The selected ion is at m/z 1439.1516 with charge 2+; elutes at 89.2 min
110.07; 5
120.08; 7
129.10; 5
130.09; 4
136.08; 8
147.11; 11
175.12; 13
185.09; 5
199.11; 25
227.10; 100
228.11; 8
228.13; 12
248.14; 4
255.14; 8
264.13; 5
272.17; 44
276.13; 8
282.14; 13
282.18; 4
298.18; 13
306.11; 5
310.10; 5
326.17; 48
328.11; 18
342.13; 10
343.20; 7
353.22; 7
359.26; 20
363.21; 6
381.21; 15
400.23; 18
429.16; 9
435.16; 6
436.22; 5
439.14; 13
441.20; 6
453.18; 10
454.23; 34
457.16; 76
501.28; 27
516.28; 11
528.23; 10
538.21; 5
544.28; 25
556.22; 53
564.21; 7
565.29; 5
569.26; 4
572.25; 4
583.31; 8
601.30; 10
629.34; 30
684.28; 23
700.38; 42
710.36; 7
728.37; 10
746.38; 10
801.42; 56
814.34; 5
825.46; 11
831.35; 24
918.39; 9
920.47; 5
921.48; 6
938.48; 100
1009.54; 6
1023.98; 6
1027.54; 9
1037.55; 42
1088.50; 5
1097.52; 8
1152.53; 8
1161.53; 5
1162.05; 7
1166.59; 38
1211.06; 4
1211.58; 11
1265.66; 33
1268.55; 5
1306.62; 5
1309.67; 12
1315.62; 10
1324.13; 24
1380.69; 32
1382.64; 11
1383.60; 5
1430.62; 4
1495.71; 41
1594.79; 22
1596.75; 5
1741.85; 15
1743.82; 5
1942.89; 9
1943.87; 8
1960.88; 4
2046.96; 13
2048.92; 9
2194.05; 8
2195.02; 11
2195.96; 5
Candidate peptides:
1. DDPEVQFSW[+31.9898]FVDDVEVHTAQTQPR: good, 90%
Mods: dioxidation on W9
Molecular formula: C126H181N33O45
Backbone bonds with an ion: 22 of 23
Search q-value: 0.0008
Neutral mass: 2876.289 Da
Order taken from the database: none
Identified fragments:
110.07,immonium H
120.08,immonium F
175.12,y1+
199.11,int PE-CO
227.10,int PE
228.11,int PE iso1
228.13,int VQ
248.14,int QF-CO
255.14,y2-NH3+
272.17,y2+
276.13,int QF
306.11,int SW[+31.9898]
310.10,b3-H2O+
326.17,int PEV
328.11,b3+
342.13,int DPE
400.23,y3+
429.16,a4+
435.16,int FSW[+31.9898]-H2O
439.14,b4-H2O+
441.20,int DPEV
453.18,int FSW[+31.9898]
454.23,int PEVQ
457.16,b4+
501.28,y4+
528.23,a5+
538.21,b5-H2O+
556.22,b5+
629.34,y5+
684.28,b6+
700.38,y6+
801.42,y7+
814.34,b7-NH3+
831.35,b7+
918.39,b8+
920.47,y8-H2O+
938.48,y8+
1023.98,y17++
1037.55,y9+
1088.50,y18-H2O++
1097.52,y18++
1152.53,y19-H2O++
1166.59,y10+
1211.06,y20++
1265.66,y11+
1315.62,y22-NH3++
1324.13,y22++
1380.69,y12+
1430.62,p-NH3++
1495.71,y13+
1594.79,y14+
1741.85,y15+
1942.89,y16-NH3+
2046.96,y17+

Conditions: The sample was taken from Drosophila melanogaster. Digestion was done with trypsin. Tandem mass spectra were obtained on Q Exactive by means of HCD fragmentation.